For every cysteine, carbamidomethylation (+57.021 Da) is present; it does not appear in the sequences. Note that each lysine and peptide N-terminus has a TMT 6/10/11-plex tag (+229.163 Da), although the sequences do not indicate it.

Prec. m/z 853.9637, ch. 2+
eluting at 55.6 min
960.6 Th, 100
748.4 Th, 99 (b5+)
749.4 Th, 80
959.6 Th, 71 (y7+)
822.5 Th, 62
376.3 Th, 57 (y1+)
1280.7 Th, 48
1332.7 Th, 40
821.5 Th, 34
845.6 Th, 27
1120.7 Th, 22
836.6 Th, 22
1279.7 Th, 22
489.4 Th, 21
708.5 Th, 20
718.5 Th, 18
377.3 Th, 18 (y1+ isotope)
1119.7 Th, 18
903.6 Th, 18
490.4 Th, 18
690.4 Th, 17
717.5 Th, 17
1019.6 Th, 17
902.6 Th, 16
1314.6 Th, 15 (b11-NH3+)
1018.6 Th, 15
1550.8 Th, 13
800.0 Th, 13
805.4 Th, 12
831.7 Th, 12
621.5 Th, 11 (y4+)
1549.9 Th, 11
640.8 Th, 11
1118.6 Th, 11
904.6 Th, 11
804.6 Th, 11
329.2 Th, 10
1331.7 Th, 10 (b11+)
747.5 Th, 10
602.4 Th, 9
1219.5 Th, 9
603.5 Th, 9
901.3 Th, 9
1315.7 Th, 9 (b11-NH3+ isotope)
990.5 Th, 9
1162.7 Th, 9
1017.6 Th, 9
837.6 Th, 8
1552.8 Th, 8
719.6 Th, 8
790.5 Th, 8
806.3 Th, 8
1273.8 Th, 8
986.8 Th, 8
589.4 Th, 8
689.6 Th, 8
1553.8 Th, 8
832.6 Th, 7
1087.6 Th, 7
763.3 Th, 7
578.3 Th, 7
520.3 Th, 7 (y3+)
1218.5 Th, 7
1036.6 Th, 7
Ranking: {"GCVSDPLQTSGK": 0.75}

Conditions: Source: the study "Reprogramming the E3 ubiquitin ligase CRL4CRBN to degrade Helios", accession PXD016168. Species: Homo sapiens. Recorded for this sample: run type: fraction series; strain: Jurkat; material: cells; health: T-cell acute lymphoblastic leukemia cell line; time: 4 hours; tmt channels: vehicle (DMSO) x3, ALV1 1 µM, ALV2 1 µM; fraction: 8. The proteins underwent trypsin digestion. Spectra from Orbitrap Fusion Lumos, fragmentation method CID. Expect fragment mass errors of up to 0.5 m/z.